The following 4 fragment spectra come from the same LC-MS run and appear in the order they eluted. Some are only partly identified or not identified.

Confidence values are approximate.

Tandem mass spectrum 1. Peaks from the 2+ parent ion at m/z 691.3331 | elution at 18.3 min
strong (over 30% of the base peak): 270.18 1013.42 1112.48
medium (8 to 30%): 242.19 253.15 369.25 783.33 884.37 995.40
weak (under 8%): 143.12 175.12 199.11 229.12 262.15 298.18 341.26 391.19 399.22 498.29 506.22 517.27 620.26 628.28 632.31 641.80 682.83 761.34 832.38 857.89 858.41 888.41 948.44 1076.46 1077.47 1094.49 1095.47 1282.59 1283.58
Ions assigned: 175.12: y1 | 229.12: int(VE) | 242.19: a2 | 253.15: b2-NH3 | 262.15: y2 | 270.18: b2 | 341.26: a3 | 369.25: b3 | 391.19: y3 | 498.29: b4 | 506.22: y4 | 620.26: y5 | 783.33: y6 | 884.37: y7 | 995.40: y8-H2O | 1013.42: y8 | 1095.47: y9-NH3 | 1112.48: y9
Peptide matches:
- (ac)-VKVETYNDESR 0.55
- VK(ac)VETYNDESR 0.45

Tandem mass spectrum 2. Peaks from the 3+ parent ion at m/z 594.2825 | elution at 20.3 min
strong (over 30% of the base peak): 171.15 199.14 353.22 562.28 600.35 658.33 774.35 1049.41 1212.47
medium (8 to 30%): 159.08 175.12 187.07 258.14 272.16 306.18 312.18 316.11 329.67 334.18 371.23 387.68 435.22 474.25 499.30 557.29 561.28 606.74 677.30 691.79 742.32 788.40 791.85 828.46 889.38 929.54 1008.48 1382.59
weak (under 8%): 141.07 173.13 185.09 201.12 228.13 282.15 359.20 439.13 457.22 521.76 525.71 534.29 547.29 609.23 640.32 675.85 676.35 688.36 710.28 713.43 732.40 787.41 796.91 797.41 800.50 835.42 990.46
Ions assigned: 171.15: a2 | 173.13: int(VT-CO) | 175.12: y1 | 199.14: b2 | 201.12: int(VT) | 272.16: int(TK(ac)) | 306.18: int(K(ac)Y-CO) | 312.18: y2 | 334.18: int(K(ac)Y) | 353.22: int(VTK(ac)-H2O) | 371.23: int(VTK(ac)) | 387.68: y6++ | 435.22: int(TK(ac)Y) | 534.29: int(VTK(ac)Y) | 562.28: y4 | 606.74: y9++ | 609.23: int(K(ac)YC(cam)D) | 677.30: y5 | 691.79: y10++ | 742.32: y11++ | 774.35: y6 | 791.85: y12++ | 889.38: y7 | 990.46: b8-NH3 | 1049.41: y8 | 1212.47: y9
Peptide matches:
- VVVTK(ac)YC(cam)DPDSYHR 0.99
Cleavages seen: 11 of 13

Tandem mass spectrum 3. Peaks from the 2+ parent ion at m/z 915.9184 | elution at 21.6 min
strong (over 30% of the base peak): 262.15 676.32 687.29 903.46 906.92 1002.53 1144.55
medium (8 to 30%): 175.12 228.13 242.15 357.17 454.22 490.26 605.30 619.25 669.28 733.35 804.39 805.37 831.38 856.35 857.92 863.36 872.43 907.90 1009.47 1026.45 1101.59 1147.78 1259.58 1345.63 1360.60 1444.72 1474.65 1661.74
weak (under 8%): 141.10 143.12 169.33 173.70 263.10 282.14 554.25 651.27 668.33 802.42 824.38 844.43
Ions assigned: 143.12: a1 | 175.12: y1 | 228.13: b2 | 262.15: y2 | 357.17: b3 | 490.26: y4 | 554.25: b6-H2O | 669.28: b7-H2O | 676.32: y6 | 687.29: b7 | 805.37: y7 | 906.92: precursor-H2O++ | 1144.55: y10 | 1259.58: y11 | 1360.60: y12 | 1474.65: y14
Peptide matches:
- (ac)-KGEGGTDPELEGELDSR 0.95
Cleavages seen: 10 of 16

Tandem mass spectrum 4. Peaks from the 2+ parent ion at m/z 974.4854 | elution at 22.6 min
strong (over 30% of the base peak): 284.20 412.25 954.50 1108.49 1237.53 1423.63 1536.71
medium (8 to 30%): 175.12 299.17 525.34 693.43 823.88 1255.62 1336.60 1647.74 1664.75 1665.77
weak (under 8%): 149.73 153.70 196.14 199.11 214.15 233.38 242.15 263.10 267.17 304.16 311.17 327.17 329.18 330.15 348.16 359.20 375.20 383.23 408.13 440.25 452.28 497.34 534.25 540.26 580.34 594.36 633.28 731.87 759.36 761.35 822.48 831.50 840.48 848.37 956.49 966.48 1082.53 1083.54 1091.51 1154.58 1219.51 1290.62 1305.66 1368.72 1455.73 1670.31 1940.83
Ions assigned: 175.12: y1 | 214.15: int(QL-CO) | 242.15: int(QL) | 267.17: b2-NH3 | 284.20: b2 | 304.16: y2 | 311.17: int(QLS-H2O) | 329.18: int(QLS) | 375.20: y3 | 412.25: b3 | 497.34: a4 | 525.34: b4 | 594.36: b5-H2O | 633.28: y5 | 693.43: b6-H2O | 761.35: y6 | 822.48: b7-H2O | 823.88: y14-H2O++ | 840.48: b7 | 848.37: y7 | 1108.49: y9 | 1219.51: y10-H2O | 1237.53: y10 | 1336.60: y11 | 1423.63: y12 | 1536.71: y13 | 1647.74: y14-NH3
Peptide matches:
- (ac)-LKQLSVEPYSQEEAER 0.95
Cleavages seen: 12 of 15

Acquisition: Sample organism: Homo sapiens. A COFRADIC protocol is applied to enrich ubiquitinated peptides from a native human Jurkat cell lysate and map endogenous ubiquitination sites without tagged ubiquitin or remnant antibodies. A single lysate was processed and its COFRADIC fractions were analysed separately by LC-MS/MS. The sample: run type: fraction series; strain: Jurkat; material: cell lysate; extract: ubiquitinated peptides (COFRADIC enrichment); method: Q Exactive. Digest: trypsin. Fragmentation technique: HCD.